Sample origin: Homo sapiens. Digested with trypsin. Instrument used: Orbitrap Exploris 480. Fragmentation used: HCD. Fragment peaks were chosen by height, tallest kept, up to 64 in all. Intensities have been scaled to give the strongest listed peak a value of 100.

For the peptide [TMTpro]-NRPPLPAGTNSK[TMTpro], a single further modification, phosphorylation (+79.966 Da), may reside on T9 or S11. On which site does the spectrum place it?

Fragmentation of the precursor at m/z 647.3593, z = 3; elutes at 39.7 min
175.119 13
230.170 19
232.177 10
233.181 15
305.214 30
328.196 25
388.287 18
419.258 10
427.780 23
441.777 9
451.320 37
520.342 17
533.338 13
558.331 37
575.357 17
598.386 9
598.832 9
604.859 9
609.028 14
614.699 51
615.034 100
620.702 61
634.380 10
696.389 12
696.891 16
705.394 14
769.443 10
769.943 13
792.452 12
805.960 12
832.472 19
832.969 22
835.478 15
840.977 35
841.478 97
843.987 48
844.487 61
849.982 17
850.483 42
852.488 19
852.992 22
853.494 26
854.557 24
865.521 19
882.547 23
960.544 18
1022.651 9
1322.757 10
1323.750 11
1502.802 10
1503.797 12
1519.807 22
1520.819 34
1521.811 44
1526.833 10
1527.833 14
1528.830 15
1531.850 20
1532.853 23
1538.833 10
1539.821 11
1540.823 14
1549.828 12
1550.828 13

The site is S11, and the peptide is written [TMTpro]-NRPPLPAGTNS[Phospho]K[TMTpro]. The modification must be on S11, not on T9, to fit b9++ at 604.859 and b10+ at 1322.757.

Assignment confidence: near certain
Annotation:
- 305.214: cleaved tag
- 328.196: b3-NH3++
- 419.258: b1+
- 441.777: b5++
- 451.320: y1+
- 520.342: y2-H3PO4+
- 558.331: b2-NH3+
- 575.357: b2+
- 604.859: b9++
- 614.699: precursor-H3PO4+++
- 615.034: precursor-H3PO4+++ isotope
- 634.380: y3-H3PO4+
- 696.389: b11-H3PO4++
- 696.891: b11-H3PO4++ isotope
- 792.452: y5-H3PO4+
- 854.557: a5+
- 865.521: b5-NH3+
- 882.547: b5+
- 960.544: y7-H3PO4+
- 1322.757: b10+
- 1323.750: b10+ isotope
- 1503.797: y11-H2O+
- 1521.811: y11+